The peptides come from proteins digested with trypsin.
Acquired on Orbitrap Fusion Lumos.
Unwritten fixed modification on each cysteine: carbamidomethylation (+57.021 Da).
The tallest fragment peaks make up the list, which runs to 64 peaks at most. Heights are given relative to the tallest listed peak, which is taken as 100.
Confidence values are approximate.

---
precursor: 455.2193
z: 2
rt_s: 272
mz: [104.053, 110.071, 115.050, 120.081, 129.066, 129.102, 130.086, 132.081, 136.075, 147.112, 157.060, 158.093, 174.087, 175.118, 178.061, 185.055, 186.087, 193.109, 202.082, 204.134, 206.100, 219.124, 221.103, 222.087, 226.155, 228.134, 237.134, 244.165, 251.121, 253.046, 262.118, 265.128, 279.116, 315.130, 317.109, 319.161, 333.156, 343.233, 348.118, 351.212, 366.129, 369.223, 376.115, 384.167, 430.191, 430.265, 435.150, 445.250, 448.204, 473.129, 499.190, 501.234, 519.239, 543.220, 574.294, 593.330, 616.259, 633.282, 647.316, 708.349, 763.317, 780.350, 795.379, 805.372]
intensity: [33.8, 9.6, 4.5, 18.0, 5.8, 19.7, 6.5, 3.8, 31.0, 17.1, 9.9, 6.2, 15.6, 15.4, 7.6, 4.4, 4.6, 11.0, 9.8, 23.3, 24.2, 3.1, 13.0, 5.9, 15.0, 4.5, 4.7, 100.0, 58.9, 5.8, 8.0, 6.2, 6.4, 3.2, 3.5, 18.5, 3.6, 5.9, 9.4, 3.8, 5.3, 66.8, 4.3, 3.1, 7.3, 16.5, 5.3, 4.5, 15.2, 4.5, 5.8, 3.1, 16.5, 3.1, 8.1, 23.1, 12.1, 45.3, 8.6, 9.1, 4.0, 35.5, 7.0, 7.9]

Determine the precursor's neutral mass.
Take the m/z, subtract 1.00728, multiply what remains by 2, and you get 908.424 Da.

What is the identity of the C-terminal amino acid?
K, lysine.

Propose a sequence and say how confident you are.
  NSDYSVPK (0.99)

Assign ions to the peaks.
y1	147.112
y2	244.165
y3	343.233
y4	430.265
y5	593.330
y6	708.349
y7	795.379
b2	202.082
b3	317.109
b7	763.317
y1-H2O	129.102
y1-NH3	130.086
y2-H2O	226.155
b2-NH3	185.055
a2	174.087
internal SDY-H2O	348.118
internal SDY	366.129
Y immonium	136.075

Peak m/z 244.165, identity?
The peak at m/z 244.165 belongs to y2, i.e. the last 2 residues (PK), charge 1+.

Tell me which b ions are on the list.
b2, b3 and b7.

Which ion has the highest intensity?
Peak m/z 244.165 -> y2: the last 2 residues (PK), charge 1+.